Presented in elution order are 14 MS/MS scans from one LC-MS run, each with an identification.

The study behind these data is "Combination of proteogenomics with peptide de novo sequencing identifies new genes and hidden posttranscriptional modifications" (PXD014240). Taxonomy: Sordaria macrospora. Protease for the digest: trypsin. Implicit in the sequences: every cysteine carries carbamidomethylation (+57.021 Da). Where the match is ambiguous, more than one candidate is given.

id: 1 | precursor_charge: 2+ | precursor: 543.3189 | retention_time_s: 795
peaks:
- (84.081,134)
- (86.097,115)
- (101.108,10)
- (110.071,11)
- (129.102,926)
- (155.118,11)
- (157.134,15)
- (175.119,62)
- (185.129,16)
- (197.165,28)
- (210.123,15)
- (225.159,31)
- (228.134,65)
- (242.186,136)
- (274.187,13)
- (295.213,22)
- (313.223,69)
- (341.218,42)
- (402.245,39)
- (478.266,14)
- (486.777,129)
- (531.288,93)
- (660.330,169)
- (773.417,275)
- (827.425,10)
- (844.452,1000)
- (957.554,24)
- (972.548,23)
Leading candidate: LKALEEQVR - very strong
Bond coverage: 8 of 8
From protein: Actin cytoskeleton-regulatory complex protein PAN1 (SMACR_05347, A0A8S8ZSI4)
Position in protein: 1123-1131
Protein's organism: Sordaria macrospora
Neutral mass: 1084.623 Da
Assignments: 84.081: Imm-K-NH3 | 86.097: Imm-L/I | 101.108: Imm-K | 157.134: int AL-CO | 175.119: y1+ | 185.129: int AL | 225.159: b2-NH3+ | 228.134: int QV | 242.186: b2+ | 274.187: y2+ | 295.213: b3-H2O+ | 313.223: b3+ | 402.245: y3+ | 478.266: y8-NH3++ | 486.777: y8++ | 531.288: y4+ | 660.330: y5+ | 773.417: y6+ | 827.425: y7-NH3+ | 844.452: y7+ | 972.548: y8+

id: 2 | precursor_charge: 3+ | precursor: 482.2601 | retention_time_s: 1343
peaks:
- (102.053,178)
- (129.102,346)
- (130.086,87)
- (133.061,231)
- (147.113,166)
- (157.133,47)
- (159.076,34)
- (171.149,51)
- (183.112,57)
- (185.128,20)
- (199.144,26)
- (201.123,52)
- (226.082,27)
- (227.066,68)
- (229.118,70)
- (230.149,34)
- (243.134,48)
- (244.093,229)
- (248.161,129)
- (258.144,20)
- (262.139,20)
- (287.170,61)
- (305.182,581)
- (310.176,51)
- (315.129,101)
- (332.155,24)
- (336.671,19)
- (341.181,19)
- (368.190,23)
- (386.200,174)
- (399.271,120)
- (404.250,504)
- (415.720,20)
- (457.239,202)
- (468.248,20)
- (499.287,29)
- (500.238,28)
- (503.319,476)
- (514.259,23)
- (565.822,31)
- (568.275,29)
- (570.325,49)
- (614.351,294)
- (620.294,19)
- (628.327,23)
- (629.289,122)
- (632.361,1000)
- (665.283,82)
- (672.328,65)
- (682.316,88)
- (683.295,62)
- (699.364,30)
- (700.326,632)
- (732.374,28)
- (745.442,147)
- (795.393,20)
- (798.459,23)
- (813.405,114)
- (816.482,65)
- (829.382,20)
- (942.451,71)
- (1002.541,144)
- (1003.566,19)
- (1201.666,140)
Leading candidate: DQAKGEAIEVVGTK - very strong
Bond coverage: 11 of 13
From protein: K Homology domain-containing protein (SMACR_06322, A0A8S9A2Y0)
Position in protein: 1246-1259
Protein's organism: Sordaria macrospora
Neutral mass: 1443.758 Da
Assignments: 102.053: Imm-E | 129.102: y1-H2O+ | 130.086: y1-NH3+ | 147.113: y1+ | 157.133: int AI-CO | 159.076: int GT | 171.149: int VV-CO | 185.128: int AI | 199.144: int VV | 201.123: int EV-CO | 226.082: b2-H2O+ | 227.066: b2-NH3+ | 229.118: int EV | 230.149: y2-H2O+ | 243.134: int IE | 244.093: b2+ | 248.161: y2+ | 258.144: int VGT | 287.170: y3-H2O+ | 305.182: y3+ | 315.129: b3+ | 386.200: int AKGE | 404.250: y4+ | 503.319: y5+ | 565.822: y11++ | 614.351: y6-H2O+ | 629.289: b6+ | 632.361: y6+ | 672.328: a7+ | 682.316: b7-H2O+ | 683.295: b7-NH3+ | 700.326: b7+ | 745.442: y7+ | 795.393: b8-H2O+ | 813.405: b8+ | 816.482: y8+ | 942.451: b9+ | 1002.541: y10+

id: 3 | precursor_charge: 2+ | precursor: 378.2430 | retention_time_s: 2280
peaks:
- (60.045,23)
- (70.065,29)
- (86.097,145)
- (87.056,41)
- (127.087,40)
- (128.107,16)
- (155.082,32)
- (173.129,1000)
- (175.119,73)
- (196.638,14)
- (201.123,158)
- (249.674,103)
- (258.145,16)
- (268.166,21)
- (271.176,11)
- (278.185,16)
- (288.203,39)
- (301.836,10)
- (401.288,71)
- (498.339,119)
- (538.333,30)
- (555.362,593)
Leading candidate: SLGPLLR - strong
Bond coverage: 5 of 6
Neutral mass: 754.471 Da
Assignments: 60.045: a1+ | 70.065: Imm-P | 86.097: Imm-L/I | 127.087: int GP-CO | 155.082: int GP | 173.129: a2+ | 175.119: y1+ | 201.123: b2+ | 249.674: y4++ | 258.145: b3+ | 268.166: int LGP | 271.176: y2-NH3+ | 278.185: y5++ | 288.203: y2+ | 401.288: y3+ | 498.339: y4+ | 538.333: y5-NH3+ | 555.362: y5+

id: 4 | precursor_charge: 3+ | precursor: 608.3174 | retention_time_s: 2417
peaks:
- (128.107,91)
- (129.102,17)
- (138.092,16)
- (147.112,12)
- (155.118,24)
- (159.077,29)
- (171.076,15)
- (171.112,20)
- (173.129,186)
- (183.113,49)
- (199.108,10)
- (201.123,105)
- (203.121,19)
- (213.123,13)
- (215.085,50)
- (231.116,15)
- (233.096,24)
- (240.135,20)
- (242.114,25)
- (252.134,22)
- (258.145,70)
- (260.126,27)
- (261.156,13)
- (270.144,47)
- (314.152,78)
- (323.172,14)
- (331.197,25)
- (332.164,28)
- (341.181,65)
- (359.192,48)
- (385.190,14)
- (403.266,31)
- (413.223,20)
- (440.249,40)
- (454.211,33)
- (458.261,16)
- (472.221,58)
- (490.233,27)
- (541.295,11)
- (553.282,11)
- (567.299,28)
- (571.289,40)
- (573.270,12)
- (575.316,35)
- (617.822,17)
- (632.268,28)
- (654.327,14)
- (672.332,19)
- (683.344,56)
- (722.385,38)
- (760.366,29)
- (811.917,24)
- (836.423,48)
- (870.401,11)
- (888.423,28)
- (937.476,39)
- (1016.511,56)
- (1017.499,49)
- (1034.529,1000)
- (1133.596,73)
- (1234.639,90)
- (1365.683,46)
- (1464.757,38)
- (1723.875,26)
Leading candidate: VTSAVMTVPTNFGDKQK - very strong
Bond coverage: 14 of 16
From protein: Ribosome-associated complex subunit SSZ1 (SMACR_01370, A0A8S8ZW18)
Position in protein: 148-164
Protein's organism: Sordaria macrospora
Neutral mass: 1821.930 Da
Assignments: 129.102: y1-H2O+ | 138.092: y2++ | 147.112: y1+ | 159.077: int SA | 171.112: int AV | 173.129: a2+ | 183.113: b2-H2O+ | 199.108: int PT | 201.123: b2+ | 203.121: int VM-CO | 215.085: int MT-H2O | 231.116: int VM | 233.096: int MT | 242.114: int TSA-H2O | 258.145: y2-NH3+ | 260.126: int TSA | 270.144: b3-H2O+ | 314.152: int VMT-H2O | 331.197: a4+ | 332.164: int VMT | 341.181: b4-H2O+ | 359.192: b4+ | 403.266: y3+ | 440.249: b5-H2O+ | 458.261: b5+ | 567.299: y10++ | 571.289: b6-H2O+ | 575.316: y5+ | 617.822: y11++ | 632.268: int PTNFGD | 672.332: b7-H2O+ | 683.344: y12++ | 722.385: y6+ | 811.917: y15++ | 836.423: y7+ | 937.476: y8+ | 1016.511: y9-H2O+ | 1017.499: y9-NH3+ | 1034.529: y9+ | 1133.596: y10+ | 1234.639: y11+ | 1365.683: y12+ | 1464.757: y13+ | 1723.875: y16+

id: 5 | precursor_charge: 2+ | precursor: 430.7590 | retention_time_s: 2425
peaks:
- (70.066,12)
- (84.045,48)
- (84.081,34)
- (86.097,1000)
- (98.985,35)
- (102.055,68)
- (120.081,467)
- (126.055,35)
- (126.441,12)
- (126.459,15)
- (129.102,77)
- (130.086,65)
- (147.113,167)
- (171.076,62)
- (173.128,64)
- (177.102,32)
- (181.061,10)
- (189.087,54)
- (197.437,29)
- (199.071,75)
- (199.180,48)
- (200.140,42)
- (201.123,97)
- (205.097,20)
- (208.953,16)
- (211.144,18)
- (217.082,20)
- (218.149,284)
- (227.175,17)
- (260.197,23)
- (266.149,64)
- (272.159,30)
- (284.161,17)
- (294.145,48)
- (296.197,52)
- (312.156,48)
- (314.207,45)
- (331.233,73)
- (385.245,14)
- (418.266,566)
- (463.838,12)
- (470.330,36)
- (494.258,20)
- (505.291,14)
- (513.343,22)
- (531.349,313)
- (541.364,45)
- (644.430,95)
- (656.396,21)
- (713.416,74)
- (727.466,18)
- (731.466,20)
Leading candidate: ESLLSIAK - very strong
Bond coverage: 7 of 7
From protein: T-complex protein 1 subunit alpha (SMACR_01159, A0A8S8ZE46)
Position in protein: 146-153
Protein's organism: Sordaria macrospora
Neutral mass: 859.503 Da
Assignments: 84.045: Imm-E-H2O | 84.081: Imm-K-NH3 | 86.097: Imm-L/I | 102.055: a1+ | 129.102: y1-H2O+ | 130.086: y1-NH3+ | 147.113: y1+ | 189.087: a2+ | 199.071: b2-H2O+ | 199.180: int LL-CO | 200.140: y2-H2O+ | 201.123: y2-NH3+ | 217.082: b2+ | 218.149: y2+ | 227.175: int LL | 272.159: int SIA | 312.156: b3-H2O+ | 314.207: y3-NH3+ | 331.233: y3+ | 385.245: int LSIA | 418.266: y4+ | 513.343: y5-H2O+ | 531.349: y5+ | 644.430: y6+ | 731.466: y7+

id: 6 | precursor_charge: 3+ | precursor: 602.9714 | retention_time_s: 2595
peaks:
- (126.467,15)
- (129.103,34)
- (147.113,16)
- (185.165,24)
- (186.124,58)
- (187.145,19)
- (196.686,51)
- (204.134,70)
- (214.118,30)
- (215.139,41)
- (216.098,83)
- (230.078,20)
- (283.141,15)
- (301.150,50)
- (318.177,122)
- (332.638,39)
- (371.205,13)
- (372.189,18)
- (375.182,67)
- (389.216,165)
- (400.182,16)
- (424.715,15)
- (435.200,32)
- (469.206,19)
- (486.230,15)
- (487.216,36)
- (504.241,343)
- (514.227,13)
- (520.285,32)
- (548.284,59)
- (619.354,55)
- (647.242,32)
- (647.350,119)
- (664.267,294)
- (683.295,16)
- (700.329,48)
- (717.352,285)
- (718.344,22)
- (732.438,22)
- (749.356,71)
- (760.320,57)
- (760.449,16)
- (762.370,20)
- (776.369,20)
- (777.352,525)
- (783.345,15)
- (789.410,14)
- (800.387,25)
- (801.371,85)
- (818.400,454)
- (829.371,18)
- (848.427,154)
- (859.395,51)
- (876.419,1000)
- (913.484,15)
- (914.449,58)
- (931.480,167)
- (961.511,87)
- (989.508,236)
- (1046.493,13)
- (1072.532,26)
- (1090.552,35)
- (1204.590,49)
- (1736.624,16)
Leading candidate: NDYRDIVITNVDANGK - very strong
Bond coverage: 12 of 15
From protein: Probable endonuclease LCL3 (SMACR_05033, A0A8S9A2R0)
Position in protein: 645-660
Protein's organism: Sordaria macrospora
Neutral mass: 1805.892 Da
Assignments: 129.103: y1-H2O+ | 147.113: y1+ | 186.124: y2-H2O+ | 187.145: int IT-CO | 204.134: y2+ | 214.118: int NV | 215.139: int IT | 216.098: int TN | 230.078: b2+ | 301.150: y3-NH3+ | 318.177: y3+ | 332.638: b5++ | 371.205: y4-H2O+ | 372.189: y4-NH3+ | 389.216: y4+ | 400.182: int NVDA | 435.200: int DYR | 486.230: y5-H2O+ | 487.216: y5-NH3+ | 504.241: y5+ | 548.284: int YRDI | 647.242: b5-NH3+ | 664.267: b5+ | 700.329: y7-NH3+ | 717.352: y7+ | 749.356: a6+ | 760.320: b6-NH3+ | 777.352: b6+ | 789.410: y14++ | 800.387: y8-H2O+ | 801.371: y8-NH3+ | 818.400: y8+ | 848.427: a7+ | 859.395: b7-NH3+ | 876.419: b7+ | 914.449: y9-NH3+ | 931.480: y9+ | 961.511: a8+ | 989.508: b8+ | 1072.532: b9-H2O+ | 1090.552: b9+ | 1204.590: b10+

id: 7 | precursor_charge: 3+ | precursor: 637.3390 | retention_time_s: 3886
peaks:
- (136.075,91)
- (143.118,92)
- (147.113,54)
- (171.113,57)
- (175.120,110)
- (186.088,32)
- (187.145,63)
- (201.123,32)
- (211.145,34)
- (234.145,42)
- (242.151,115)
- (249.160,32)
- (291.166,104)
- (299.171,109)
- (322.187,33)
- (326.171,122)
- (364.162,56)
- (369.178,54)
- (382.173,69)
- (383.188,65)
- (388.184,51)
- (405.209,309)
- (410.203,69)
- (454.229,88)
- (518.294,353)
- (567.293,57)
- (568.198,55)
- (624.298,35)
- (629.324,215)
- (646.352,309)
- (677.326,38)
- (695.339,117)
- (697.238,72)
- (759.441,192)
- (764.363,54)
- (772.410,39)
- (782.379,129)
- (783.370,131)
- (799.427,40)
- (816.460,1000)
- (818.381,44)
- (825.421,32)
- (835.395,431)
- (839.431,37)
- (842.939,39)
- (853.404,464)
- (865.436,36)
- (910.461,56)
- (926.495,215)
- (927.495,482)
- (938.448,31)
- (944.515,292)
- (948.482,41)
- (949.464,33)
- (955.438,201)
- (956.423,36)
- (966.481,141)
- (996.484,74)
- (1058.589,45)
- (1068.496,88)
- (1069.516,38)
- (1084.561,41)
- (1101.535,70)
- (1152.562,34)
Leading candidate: TGPGSPLDGAIQGLQINGSK - very strong
Bond coverage: 11 of 19
From protein: Glycogen [starch] synthase (SMACR_06646, A0A8S8ZZL8)
Position in protein: 688-707
Protein's organism: Sordaria macrospora
Neutral mass: 1908.995 Da
Assignments: 143.118: int GL-CO | 147.113: y1+ | 171.113: int GL | 186.088: int QG | 211.145: int PL | 234.145: y2+ | 242.151: int IQ | 291.166: y3+ | 299.171: int IQG | 326.171: int PLD | 382.173: b5-H2O+ | 388.184: y4-NH3+ | 405.209: y4+ | 454.229: int PLDGA | 518.294: y5+ | 629.324: y6-NH3+ | 646.352: y6+ | 759.441: y7+ | 764.363: b9-H2O+ | 799.427: y16++ | 816.460: y8+ | 835.395: b10-H2O+ | 853.404: b10+ | 927.495: y9-NH3+ | 944.515: y9+ | 948.482: b11-H2O+ | 966.481: b11+

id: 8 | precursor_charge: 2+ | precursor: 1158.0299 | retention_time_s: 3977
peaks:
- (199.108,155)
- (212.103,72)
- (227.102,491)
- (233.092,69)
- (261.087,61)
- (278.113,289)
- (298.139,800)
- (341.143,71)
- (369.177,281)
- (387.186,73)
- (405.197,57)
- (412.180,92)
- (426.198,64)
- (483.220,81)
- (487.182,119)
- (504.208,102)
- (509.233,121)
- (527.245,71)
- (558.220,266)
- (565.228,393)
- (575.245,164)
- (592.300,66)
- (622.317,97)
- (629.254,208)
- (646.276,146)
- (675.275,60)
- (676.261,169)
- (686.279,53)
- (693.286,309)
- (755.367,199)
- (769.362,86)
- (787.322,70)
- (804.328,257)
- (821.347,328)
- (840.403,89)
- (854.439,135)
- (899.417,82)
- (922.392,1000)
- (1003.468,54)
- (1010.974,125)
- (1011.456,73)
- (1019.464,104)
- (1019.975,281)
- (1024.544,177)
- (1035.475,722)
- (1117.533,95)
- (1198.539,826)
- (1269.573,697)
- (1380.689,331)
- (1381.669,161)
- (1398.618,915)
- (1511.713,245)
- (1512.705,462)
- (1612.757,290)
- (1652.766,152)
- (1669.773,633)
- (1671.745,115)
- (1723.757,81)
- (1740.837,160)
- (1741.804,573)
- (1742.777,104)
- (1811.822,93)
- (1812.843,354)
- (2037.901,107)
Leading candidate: YNPEAAGTLEAYLTQQCEEK - very strong
Bond coverage: 15 of 19
From protein: Eukaryotic translation initiation factor 3 subunit K (SMACR_06053, A0A8S8ZHC4)
Position in protein: 23-42
Protein's organism: Sordaria macrospora
Neutral mass: 2314.045 Da
Assignments: 199.108: int PE-CO | 212.103: int NP | 227.102: int PE | 261.087: b2-NH3+ | 278.113: b2+ | 298.139: int PEA | 341.143: int NPE | 369.177: int PEAA | 387.186: y3-H2O+ | 405.197: y3+ | 412.180: int NPEA | 426.198: int PEAAG | 487.182: b4-NH3+ | 504.208: b4+ | 527.245: int PEAAGT | 558.220: b5-NH3+ | 565.228: y4+ | 575.245: b5+ | 629.254: b6-NH3+ | 646.276: b6+ | 675.275: y5-H2O+ | 676.261: y5-NH3+ | 686.279: b7-NH3+ | 693.286: y5+ | 787.322: b8-NH3+ | 821.347: y6+ | 899.417: b9-H2O+ | 922.392: y7+ | 1019.464: y18++ | 1035.475: y8+ | 1198.539: y9+ | 1269.573: y10+ | 1398.618: y11+ | 1511.713: y12+ | 1612.757: y13+ | 1669.773: y14+

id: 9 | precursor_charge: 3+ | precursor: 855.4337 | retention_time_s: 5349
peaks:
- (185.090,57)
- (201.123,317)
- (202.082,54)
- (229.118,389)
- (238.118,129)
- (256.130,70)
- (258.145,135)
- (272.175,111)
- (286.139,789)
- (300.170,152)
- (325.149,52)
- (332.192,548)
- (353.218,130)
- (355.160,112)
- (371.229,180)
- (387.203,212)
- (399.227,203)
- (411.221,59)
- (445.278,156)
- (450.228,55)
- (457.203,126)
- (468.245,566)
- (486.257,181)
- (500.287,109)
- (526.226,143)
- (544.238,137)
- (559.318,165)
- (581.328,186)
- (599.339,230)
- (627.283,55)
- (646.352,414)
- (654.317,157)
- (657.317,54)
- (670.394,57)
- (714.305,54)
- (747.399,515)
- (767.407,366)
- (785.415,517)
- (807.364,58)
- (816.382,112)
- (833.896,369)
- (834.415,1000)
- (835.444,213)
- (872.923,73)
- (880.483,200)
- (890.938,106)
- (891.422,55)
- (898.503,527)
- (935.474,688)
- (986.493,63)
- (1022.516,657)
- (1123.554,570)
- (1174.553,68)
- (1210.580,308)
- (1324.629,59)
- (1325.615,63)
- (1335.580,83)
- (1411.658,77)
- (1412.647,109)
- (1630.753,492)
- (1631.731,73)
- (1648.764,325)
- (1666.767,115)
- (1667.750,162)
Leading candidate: DLGLSLWLPSASNSTSTSTSNIGQK - very strong
Bond coverage: 19 of 24
From protein: CENP-V/GFA domain-containing protein (SMACR_06832, A0A8S8ZPA1)
Position in protein: 146-170
Protein's organism: Sordaria macrospora
Neutral mass: 2563.279 Da
Assignments: 185.090: int PS | 201.123: a2+ | 202.082: int SN | 229.118: b2+ | 238.118: int PSA-H2O | 256.130: int PSA | 258.145: a3+ | 272.175: int LW-CO | 286.139: b3+ | 300.170: int LW | 332.192: y3+ | 371.229: a4+ | 387.203: int SLW | 399.227: b4+ | 445.278: y4+ | 457.203: int PSASN | 468.245: y9++ | 486.257: b5+ | 500.287: int LSLW | 544.238: int PSASNS | 559.318: y5+ | 581.328: b6-H2O+ | 599.339: b6+ | 646.352: y6+ | 654.317: y13-NH3++ | 747.399: y7+ | 767.407: b7-H2O+ | 785.415: b7+ | 833.896: y17++ | 834.415: y8+ | 880.483: b8-H2O+ | 898.503: b8+ | 935.474: y9+ | 1022.516: y10+ | 1123.554: y11+ | 1210.580: y12+ | 1324.629: y13+ | 1411.658: y14+ | 1648.764: y17-H2O+ | 1666.767: y17+

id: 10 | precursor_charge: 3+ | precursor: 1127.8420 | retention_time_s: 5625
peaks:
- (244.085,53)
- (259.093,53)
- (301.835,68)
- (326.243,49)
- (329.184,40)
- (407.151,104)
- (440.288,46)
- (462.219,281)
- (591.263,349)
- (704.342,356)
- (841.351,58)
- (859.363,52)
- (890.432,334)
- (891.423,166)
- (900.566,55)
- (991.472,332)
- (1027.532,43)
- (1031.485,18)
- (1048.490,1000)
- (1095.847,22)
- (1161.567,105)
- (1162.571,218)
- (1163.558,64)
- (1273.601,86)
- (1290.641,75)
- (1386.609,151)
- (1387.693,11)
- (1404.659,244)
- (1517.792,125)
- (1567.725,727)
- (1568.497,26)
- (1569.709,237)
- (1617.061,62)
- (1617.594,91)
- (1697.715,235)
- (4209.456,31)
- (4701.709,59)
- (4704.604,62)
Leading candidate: LVLNGEEDEEEEGGNTVYDQLGTWIEDEAK - strong
Bond coverage: 12 of 29
From protein: W2 domain-containing protein (SMACR_06459, A0A8S8ZMJ6)
Position in protein: 247-276
Protein's organism: Sordaria macrospora
Neutral mass: 3380.504 Da
Assignments: 259.093: int EE | 326.243: b3+ | 329.184: y3-H2O+ | 440.288: b4+ | 462.219: y4+ | 591.263: y5+ | 704.342: y6+ | 890.432: y7+ | 991.472: y8+ | 1048.490: y9+ | 1161.567: y10+ | 1386.609: b12+ | 1404.659: y12+ | 1567.725: y13+ | 1697.715: b16-H2O+

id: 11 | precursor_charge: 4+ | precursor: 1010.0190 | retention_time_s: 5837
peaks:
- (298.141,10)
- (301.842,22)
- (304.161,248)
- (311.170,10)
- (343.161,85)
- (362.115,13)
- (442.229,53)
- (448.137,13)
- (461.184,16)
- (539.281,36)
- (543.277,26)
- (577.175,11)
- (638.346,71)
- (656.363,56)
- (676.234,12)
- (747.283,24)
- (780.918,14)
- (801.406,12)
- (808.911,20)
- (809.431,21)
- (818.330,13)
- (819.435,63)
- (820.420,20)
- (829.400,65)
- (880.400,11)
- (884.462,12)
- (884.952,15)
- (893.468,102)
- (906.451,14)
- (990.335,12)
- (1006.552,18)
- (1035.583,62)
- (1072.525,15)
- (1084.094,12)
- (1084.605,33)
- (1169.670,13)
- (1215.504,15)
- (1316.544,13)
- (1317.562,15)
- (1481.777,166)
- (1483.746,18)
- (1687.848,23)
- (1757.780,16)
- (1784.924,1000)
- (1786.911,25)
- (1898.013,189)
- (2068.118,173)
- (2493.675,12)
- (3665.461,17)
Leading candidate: DVGAVTLYSTTGEDQYGLVGILPAGGPPVTTAVYVRDER - strong
Bond coverage: 11 of 38
From protein: APP protein (app, Q50JB7)
Position in protein: 116-154
Protein's organism: Sordaria macrospora
Neutral mass: 4036.047 Da
Assignments: 304.161: y2+ | 343.161: b4+ | 442.229: b5+ | 543.277: b6+ | 638.346: b7-H2O+ | 656.363: b7+ | 801.406: b8-H2O+ | 884.462: y17-NH3++ | 906.451: b9+ | 1084.094: y21++ | 1757.780: b17+ | 1784.924: y17+ | 1898.013: y18+ | 2068.118: y20+

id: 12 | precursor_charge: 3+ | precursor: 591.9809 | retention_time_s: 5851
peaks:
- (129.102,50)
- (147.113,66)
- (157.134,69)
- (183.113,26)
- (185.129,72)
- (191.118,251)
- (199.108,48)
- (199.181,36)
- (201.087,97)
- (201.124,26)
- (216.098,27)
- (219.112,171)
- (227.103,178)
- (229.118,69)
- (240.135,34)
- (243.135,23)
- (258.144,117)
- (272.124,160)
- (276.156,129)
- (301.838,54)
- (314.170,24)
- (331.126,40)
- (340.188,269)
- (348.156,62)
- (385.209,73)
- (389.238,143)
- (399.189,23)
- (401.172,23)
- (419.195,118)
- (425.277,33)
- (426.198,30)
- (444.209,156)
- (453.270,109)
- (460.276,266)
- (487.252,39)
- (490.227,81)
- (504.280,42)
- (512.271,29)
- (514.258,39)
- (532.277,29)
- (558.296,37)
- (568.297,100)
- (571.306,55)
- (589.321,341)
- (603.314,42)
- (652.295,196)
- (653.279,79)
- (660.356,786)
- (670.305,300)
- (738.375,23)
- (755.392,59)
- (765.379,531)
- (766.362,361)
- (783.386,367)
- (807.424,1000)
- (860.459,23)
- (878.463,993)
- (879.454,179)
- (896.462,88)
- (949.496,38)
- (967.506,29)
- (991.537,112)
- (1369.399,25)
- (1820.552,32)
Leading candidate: LDNTPELIAFAEALEK - very strong
Bond coverage: 12 of 15
From protein: Isocitrate dehydrogenase [NADP] (SMACR_06282, A0A8S8ZWI8)
Position in protein: 397-412
Protein's organism: Sordaria macrospora
Neutral mass: 1772.921 Da
Assignments: 129.102: y1-H2O+ | 147.113: y1+ | 157.134: int IA-CO | 185.129: int IA | 191.118: int AF-CO | 199.108: int TP | 201.087: int AE | 201.124: a2+ | 216.098: int NT | 219.112: int AF | 227.103: int PE | 229.118: b2+ | 243.135: int EL | 258.144: y2-H2O+ | 272.124: int AEA | 276.156: y2+ | 314.170: int EAL | 331.126: int DNT | 340.188: int PEL | 348.156: int FAE | 385.209: int AEAL | 389.238: y3+ | 419.195: int AFAE | 426.198: b4-H2O+ | 444.209: b4+ | 453.270: int PELI | 460.276: y4+ | 571.306: y5-H2O+ | 589.321: y5+ | 652.295: b6-H2O+ | 653.279: b6-NH3+ | 660.356: y6+ | 670.305: b6+ | 755.392: a7+ | 765.379: b7-H2O+ | 766.362: b7-NH3+ | 783.386: b7+ | 807.424: y7+ | 860.459: y8-H2O+ | 878.463: y8+ | 879.454: b8-NH3+ | 896.462: b8+ | 949.496: b9-H2O+ | 967.506: b9+ | 991.537: y9+

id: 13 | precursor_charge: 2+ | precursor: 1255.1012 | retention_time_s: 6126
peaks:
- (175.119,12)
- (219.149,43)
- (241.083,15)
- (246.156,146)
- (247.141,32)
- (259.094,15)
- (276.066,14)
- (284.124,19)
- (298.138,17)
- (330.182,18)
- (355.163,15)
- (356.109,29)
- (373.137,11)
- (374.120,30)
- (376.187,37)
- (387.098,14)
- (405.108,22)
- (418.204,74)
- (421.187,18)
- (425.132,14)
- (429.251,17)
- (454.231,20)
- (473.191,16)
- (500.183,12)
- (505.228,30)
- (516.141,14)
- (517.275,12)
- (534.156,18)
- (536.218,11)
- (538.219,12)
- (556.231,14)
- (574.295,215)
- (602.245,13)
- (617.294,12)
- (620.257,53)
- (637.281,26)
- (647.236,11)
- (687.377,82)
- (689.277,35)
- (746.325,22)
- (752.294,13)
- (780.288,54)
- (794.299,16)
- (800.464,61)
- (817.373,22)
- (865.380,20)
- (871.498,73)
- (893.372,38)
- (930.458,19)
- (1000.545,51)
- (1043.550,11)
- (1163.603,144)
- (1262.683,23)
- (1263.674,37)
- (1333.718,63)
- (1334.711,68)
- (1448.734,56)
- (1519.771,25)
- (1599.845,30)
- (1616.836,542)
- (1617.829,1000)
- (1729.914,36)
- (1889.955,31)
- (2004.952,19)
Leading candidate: FVEEDCIPADAVYEALIGVGDAR - very strong
Bond coverage: 20 of 22
From protein: Uncharacterized protein (SMACR_07559, A0A8S8ZYA4)
Position in protein: 27-49
Protein's organism: Sordaria macrospora
Neutral mass: 2508.188 Da
Assignments: 175.119: y1+ | 219.149: a2+ | 241.083: int EE-H2O | 246.156: y2+ | 247.141: b2+ | 259.094: int EE | 276.066: int DC | 284.124: int PAD | 355.163: int PADA | 356.109: int EED-H2O | 374.120: int EED | 376.187: b3+ | 387.098: int EDC-H2O | 405.108: int EDC | 418.204: y4+ | 454.231: int PADAV | 473.191: int VEED | 505.228: b4+ | 517.275: y5+ | 574.295: y6+ | 602.245: b5-H2O+ | 617.294: int PADAVY | 620.257: b5+ | 687.377: y7+ | 752.294: a6+ | 780.288: b6+ | 800.464: y8+ | 865.380: a7+ | 871.498: y9+ | 893.372: b7+ | 1000.545: y10+ | 1163.603: y11+ | 1262.683: y12+ | 1333.718: y13+ | 1334.711: y13+ isotope | 1448.734: y14+ | 1519.771: y15+ | 1616.836: y16+ | 1617.829: y16+ isotope | 1729.914: y17+ | 1889.955: y18+ | 2004.952: y19+

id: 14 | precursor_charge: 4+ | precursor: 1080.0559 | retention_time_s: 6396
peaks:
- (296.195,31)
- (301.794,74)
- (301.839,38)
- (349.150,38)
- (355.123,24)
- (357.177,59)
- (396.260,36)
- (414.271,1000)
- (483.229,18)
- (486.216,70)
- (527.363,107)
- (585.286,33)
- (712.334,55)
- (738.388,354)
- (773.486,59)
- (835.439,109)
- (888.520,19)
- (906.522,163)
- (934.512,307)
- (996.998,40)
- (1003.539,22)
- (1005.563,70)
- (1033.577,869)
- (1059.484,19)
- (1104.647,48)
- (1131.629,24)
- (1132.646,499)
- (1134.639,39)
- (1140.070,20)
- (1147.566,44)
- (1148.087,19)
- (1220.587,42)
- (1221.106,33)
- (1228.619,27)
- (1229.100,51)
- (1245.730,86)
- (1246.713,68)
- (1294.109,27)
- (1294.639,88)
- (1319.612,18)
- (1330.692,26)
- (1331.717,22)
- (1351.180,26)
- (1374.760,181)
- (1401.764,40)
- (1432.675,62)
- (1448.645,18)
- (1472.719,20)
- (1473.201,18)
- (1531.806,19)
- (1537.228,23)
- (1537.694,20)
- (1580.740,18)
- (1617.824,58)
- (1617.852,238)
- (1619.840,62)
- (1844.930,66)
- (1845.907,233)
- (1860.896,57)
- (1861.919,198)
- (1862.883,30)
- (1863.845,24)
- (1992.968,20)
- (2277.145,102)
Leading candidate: AAIRDPNPVVVLENELM[Oxidation]YGQVFPMSEAAQKDDFVIPIGK - strong; or AAIRDPNPVVVLENELMYGQVFPM[Oxidation]SEAAQKDDFVIPIGK - very weak
Bond coverage: 19 of 38
From protein: Pyruvate dehydrogenase E1 component subunit beta (SMACR_01215, A0A8S8ZN94)
Position in protein: 208-246
Protein's organism: Sordaria macrospora
Neutral mass: 4316.194 Da
Assignments, assuming the first: 296.195: int PVV | 349.150: int YGQ | 357.177: int LEN | 396.260: y4-H2O+ | 414.271: y4+ | 483.229: int RDPN | 486.216: int LENE | 527.363: y5+ | 738.388: b7+ | 773.486: y7+ | 835.439: b8+ | 888.520: y8+ | 934.512: b9+ | 996.998: y18++ | 1003.539: y9+ | 1033.577: b10+ | 1104.647: a11+ | 1131.629: y10+ | 1132.646: b11+ | 1245.730: b12+ | 1294.109: y23++ | 1374.760: b13+ | 1401.764: y13+ | 1617.852: b15+ | 1845.907: y17+ | 2277.145: y21+